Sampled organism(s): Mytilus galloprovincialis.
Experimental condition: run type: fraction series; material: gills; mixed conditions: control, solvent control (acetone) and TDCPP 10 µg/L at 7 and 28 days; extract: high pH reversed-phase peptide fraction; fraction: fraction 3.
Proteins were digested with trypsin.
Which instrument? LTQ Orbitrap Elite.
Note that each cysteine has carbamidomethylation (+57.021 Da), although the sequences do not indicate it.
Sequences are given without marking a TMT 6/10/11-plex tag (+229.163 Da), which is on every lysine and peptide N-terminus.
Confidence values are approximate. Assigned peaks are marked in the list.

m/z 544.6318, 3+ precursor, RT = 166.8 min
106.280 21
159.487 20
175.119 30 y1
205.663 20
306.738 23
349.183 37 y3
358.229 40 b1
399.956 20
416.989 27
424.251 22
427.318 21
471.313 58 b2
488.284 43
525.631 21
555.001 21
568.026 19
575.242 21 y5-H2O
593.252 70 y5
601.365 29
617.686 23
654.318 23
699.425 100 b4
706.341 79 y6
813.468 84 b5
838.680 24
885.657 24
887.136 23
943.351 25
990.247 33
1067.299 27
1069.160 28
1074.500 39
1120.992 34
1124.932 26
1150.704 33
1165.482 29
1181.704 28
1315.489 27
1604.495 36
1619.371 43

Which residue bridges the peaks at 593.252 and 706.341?
Gap of 113.089 observed, consistent with residue mass 113.084 for leucine or isoleucine (L/I).

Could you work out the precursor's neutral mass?
Computed: 1630.874 Da. Method: (m/z − 1.00728) × 3.

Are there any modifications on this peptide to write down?
None.

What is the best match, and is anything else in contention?
QLIDNILEDSSR
Assignment confidence: 99%
Also possible: n/a